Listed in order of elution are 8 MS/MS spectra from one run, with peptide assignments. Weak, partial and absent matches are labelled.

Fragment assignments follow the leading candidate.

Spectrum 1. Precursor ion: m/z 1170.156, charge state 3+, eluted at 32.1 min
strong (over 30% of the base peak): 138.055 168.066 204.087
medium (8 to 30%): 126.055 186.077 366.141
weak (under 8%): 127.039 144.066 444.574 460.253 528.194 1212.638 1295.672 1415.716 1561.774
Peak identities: -
Best match: no peptide assigned

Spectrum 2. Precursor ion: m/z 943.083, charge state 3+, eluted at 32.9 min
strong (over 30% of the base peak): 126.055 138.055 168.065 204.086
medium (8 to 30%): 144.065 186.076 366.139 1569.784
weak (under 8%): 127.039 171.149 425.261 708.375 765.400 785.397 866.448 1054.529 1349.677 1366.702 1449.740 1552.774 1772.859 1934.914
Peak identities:
425.261 → y3
708.375 → y6
765.400 → y7
866.448 → y8
1054.529 → y10
171.149 → a2
138.055 → oxonium HexNAc fragment
144.065 → oxonium HexNAc fragment
168.065 → oxonium HexNAc-2H2O
186.076 → oxonium HexNAc-H2O
204.086 → oxonium HexNAc
366.139 → oxonium HexHexNAc
785.397 → Y1^2+
1366.702 → Y0
1569.784 → Y1
1772.859 → Y2
1934.914 → Y3
Best match: VVN(HexNAc4Hex4)STTGPGEHLR
P(correct): 90%

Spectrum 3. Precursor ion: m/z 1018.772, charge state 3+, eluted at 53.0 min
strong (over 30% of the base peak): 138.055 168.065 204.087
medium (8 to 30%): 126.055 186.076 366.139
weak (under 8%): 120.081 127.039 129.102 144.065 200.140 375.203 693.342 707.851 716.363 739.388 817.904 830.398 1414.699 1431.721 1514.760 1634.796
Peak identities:
693.342 → y7
830.398 → y8
375.203 → b3
739.388 → b6
129.102 → y1-18
200.140 → a2
138.055 → oxonium HexNAc fragment
144.065 → oxonium HexNAc fragment
168.065 → oxonium HexNAc-2H2O
186.076 → oxonium HexNAc-H2O
204.087 → oxonium HexNAc
366.139 → oxonium HexHexNAc
716.363 → Y0^2+
817.904 → Y1^2+
1431.721 → Y0
1634.796 → Y1
120.081 → imm(F)
Best match: NLFLN(HexNAc4Hex5)HSETASAK
P(correct): 90%

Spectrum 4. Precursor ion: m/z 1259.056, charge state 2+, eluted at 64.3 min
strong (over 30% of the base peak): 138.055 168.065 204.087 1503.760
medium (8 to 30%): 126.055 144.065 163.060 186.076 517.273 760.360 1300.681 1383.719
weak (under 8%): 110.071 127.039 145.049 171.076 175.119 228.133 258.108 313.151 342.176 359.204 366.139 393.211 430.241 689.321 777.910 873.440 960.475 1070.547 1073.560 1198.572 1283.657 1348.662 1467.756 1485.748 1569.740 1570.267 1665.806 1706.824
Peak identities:
175.119 → y1
359.204 → y3
430.241 → y4
517.273 → y5
689.321 → y7
760.360 → y8
873.440 → y9
960.475 → y10
1073.560 → y11
228.133 → b2
342.176 → y3-17
138.055 → oxonium HexNAc fragment
144.065 → oxonium HexNAc fragment
168.065 → oxonium HexNAc-2H2O
186.076 → oxonium HexNAc-H2O
204.087 → oxonium HexNAc
366.139 → oxonium HexHexNAc
1300.681 → Y0
1503.760 → Y1
Best match: LN(HexNAc2Hex5)LSLAGDSAPSR
P(correct): 90%

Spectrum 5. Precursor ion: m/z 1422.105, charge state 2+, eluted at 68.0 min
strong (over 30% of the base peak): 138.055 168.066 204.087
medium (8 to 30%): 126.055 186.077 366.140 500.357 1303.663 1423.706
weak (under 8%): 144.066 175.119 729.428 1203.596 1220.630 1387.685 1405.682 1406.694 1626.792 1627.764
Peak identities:
175.119 → y1
500.357 → y4
729.428 → y6
138.055 → oxonium HexNAc fragment
144.066 → oxonium HexNAc fragment
168.066 → oxonium HexNAc-2H2O
186.077 → oxonium HexNAc-H2O
204.087 → oxonium HexNAc
366.140 → oxonium HexHexNAc
1220.630 → Y0
1423.706 → Y1
1626.792 → Y2
Best match: N(HexNAc4Hex5)FTENDLLVR
P(correct): 90%

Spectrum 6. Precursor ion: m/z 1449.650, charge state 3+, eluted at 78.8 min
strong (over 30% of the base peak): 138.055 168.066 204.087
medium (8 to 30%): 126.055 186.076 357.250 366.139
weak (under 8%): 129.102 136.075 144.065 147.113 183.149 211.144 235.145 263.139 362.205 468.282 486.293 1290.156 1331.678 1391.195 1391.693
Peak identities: -
Best match: no peptide assigned

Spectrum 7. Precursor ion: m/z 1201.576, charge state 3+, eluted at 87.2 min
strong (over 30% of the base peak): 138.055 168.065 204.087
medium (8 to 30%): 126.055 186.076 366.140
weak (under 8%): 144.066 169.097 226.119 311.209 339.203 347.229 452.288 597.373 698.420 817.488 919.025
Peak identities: -
Best match: none found

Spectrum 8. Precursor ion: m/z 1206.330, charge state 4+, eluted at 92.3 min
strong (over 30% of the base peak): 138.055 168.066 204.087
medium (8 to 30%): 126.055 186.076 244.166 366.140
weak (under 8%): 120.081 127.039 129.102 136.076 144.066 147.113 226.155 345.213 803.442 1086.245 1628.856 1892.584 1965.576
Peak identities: -
Best match: unknown

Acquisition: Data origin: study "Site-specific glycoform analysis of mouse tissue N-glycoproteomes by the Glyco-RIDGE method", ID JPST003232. The sample is from Mus musculus. The proteins underwent trypsin digestion. The experiment used LTQ Orbitrap Velos as its mass spectrometer.